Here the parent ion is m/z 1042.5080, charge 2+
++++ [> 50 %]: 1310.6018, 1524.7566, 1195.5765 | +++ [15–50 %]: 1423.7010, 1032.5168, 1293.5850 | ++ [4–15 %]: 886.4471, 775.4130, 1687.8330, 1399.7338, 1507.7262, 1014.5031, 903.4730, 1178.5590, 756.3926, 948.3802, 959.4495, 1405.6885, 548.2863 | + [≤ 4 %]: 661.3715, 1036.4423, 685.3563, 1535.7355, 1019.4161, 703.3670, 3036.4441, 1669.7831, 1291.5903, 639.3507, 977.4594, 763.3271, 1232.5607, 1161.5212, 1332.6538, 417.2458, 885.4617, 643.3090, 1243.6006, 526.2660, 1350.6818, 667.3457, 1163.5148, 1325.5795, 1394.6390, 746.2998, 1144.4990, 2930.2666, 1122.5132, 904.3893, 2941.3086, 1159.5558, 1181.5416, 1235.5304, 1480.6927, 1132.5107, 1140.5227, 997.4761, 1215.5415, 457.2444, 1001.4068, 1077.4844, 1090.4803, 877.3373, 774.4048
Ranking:
1) DAPIYTIDYEQNLMAAQK, confident, 99%
Mods: none | Formula: C92H142N22O31S | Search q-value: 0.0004 | Precursor neutral mass: 2083.001 Da
Peak annotations: 417.2458 y4, 548.2863 y5, 643.3090 b6-H2O, 661.3715 y6, 703.3670 internal PIYTID, 756.3926 b7-H2O, 774.4048 b7, 775.4130 y7, 886.4471 y8-NH3, 903.4730 y8, 1014.5031 y9-H2O, 1032.5168 y9, 1163.5148 b10-H2O, 1178.5590 y10-NH3, 1181.5416 b10, 1195.5765 y10, 1291.5903 b11-H2O, 1293.5850 y11-NH3, 1310.6018 y11, 1405.6885 y12-H2O, 1423.7010 y12, 1507.7262 y13-NH3, 1524.7566 y13, 1669.7831 y14-H2O

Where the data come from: The sample was obtained from Clostridioides difficile 630. Conditions of this sample: strain: 630; method: 15N metabolic labelling; ZIC-HILIC fractionation; nanoLC FT-ICR MS/MS. Enzymatic digestion was performed using trypsin.